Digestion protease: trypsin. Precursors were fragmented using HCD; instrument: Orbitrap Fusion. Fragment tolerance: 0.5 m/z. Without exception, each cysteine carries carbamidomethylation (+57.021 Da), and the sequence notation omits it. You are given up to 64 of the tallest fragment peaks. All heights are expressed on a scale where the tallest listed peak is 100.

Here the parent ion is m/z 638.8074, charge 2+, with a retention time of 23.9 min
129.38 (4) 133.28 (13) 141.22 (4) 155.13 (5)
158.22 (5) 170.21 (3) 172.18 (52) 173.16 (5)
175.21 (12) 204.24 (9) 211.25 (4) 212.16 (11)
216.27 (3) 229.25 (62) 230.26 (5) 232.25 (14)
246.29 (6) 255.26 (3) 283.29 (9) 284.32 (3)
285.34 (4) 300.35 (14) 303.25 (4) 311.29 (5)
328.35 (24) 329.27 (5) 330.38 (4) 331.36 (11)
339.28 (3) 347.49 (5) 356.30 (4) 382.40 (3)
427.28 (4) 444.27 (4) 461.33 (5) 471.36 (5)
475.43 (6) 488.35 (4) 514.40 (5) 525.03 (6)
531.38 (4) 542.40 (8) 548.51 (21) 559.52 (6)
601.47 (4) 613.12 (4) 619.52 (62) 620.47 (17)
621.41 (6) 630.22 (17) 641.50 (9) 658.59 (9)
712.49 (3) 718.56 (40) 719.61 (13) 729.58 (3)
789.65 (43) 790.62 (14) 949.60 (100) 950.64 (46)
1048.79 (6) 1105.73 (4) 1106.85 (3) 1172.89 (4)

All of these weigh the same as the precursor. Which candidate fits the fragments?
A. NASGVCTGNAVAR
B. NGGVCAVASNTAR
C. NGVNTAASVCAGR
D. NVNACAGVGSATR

(B)
Matching b and y ions: 3 for A, 20 for B, 5 for C and 8 for D.

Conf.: 0.99
Ions assigned: 155.13 -> b_2-NH3+ | 158.22 -> y_1-NH3+ | 172.18 -> b_2+ | 175.21 -> y_1+ | 211.25 -> b_3-H2O+ | 212.16 -> b_3-NH3+ | 229.25 -> b_3+ | 246.29 -> y_2+ | 300.35 -> a_4+ | 311.29 -> b_4-NH3+ | 328.35 -> b_4+ | 347.49 -> y_3+ | 461.33 -> y_4+ | 471.36 -> b_5-NH3+ | 475.43 -> y_9++ | 488.35 -> b_5+ | 525.03 -> y_10++ | 542.40 -> b_6-NH3+ | 548.51 -> y_5+ | 559.52 -> b_6+ | 601.47 -> y_6-H2O+ | 619.52 -> y_6+ | 620.47 -> y_6+ M+1 | 630.22 -> parent-H2O++ | 641.50 -> b_7-NH3+ | 658.59 -> b_7+ | 712.49 -> b_8-NH3+ | 718.56 -> y_7+ | 719.61 -> y_7+ M+1 | 729.58 -> b_8+ | 789.65 -> y_8+ | 790.62 -> y_8+ M+1 | 949.60 -> y_9+ | 950.64 -> y_9+ M+1 | 1048.79 -> y_10+ | 1105.73 -> y_11+ | 1106.85 -> y_11+ M+1